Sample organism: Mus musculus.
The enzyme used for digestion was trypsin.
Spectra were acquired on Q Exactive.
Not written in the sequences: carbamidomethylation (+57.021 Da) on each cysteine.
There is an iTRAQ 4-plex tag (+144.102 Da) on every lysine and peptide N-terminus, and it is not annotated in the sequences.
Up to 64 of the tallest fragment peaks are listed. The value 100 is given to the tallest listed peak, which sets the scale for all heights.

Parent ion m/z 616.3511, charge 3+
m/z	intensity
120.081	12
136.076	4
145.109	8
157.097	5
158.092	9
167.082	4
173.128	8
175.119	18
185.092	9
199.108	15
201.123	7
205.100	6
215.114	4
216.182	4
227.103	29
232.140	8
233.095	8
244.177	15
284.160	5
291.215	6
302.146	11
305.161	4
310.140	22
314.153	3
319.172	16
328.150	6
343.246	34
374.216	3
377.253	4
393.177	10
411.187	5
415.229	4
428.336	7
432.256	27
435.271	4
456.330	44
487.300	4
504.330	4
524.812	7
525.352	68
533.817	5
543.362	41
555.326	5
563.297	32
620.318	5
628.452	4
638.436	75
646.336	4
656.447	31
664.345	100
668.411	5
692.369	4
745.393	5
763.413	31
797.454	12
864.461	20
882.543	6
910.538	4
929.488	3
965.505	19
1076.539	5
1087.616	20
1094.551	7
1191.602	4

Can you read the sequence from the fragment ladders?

At charge 3+, a precursor m/z of 616.3511 gives a neutral mass of 1846.031 Da.

Starting from water plus a proton (19.018), the y series reads from the C-terminus:
y1 175.119: +156.101 = R
y2 232.140: +57.021 = G
y3 319.172: +87.032 = S
y4 432.256: +113.084 = L/I
y5 563.297: +131.041 = M
y6 664.345: +101.048 = T
y7 763.413: +99.068 = V
y8 864.461: +101.048 = T
y9 965.505: +101.044 = T
y10 1094.551: +129.046 = E
y11 1191.602: +97.051 = P
Gap from the last y ion to MH+: 655.44 = a gap of unknown composition

Reading the b ions from the N-terminus, with a proton (1.007) as the start:
b1 244.177: +243.170 = V with the terminal +144.10
b2 343.246: +99.069 = V
b3 456.330: +113.084 = L/I
b4 543.362: +87.032 = S
b5 656.447: +113.085 = L/I
b7 882.543: +226.096 = a gap that could be E + P

This spectrum was matched to VVISLPETTVTMISGR, which has a computed mass of 1846.036 Da. These steps cannot tell L from I.

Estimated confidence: 0.99
Explained peaks: y1+ (175.119), y2+ (232.140), y3+ (319.172), y4+ (432.256), y5+ (563.297), y6+ (664.345), y7+ (763.413), y8+ (864.461), y9+ (965.505), y10+ (1094.551), y11+ (1191.602), b1+ (244.177), b2+ (343.246), b3+ (456.330), b4+ (543.362), b5+ (656.447), b7+ (882.543), y1-NH3+ (158.092), y2-NH3+ (215.114), y3-NH3+ (302.146), y4-NH3+ (415.229), y6-H2O+ (646.336), y10-H2O+ (1076.539), b4-H2O+ (525.352), b5-H2O+ (638.436), a1+ (216.182), a3+ (428.336), a5+ (628.452), IS-CO internal (173.128), PE-CO internal (199.108), IS internal (201.123), TM-CO internal (205.100), PE internal (227.103), TM internal (233.095), PET-H2O internal (310.140), PET internal (328.150), tag ion (145.109)